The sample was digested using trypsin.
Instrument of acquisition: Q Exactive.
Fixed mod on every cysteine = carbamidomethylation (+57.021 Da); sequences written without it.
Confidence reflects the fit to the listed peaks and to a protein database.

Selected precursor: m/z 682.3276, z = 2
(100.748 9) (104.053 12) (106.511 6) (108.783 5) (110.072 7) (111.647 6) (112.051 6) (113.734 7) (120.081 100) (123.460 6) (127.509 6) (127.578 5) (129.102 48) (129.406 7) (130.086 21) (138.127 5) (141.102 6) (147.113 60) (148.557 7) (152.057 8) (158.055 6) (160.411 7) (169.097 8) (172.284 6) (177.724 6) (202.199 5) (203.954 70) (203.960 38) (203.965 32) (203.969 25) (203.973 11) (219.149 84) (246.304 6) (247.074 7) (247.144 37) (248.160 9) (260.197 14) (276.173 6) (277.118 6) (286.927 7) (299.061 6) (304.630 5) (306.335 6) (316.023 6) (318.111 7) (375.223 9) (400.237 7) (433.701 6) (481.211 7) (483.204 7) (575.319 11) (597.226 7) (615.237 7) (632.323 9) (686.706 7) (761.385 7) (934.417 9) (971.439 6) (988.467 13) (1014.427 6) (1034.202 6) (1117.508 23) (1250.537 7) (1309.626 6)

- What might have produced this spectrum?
  VFENNQEQDLK
Posterior probability: 0.99
Runners-up: n/a

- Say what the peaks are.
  {"Imm-F": 120.081, "y1-H2O+": 129.102, "y1-NH3+": 130.086, "y1+": 147.113, "a2+": 219.149, "b2+": 247.144, "y2+": 260.197, "internal FE": 277.118, "y3+": 375.223, "y5+": 632.323, "y8+": 988.467, "y9+": 1117.508}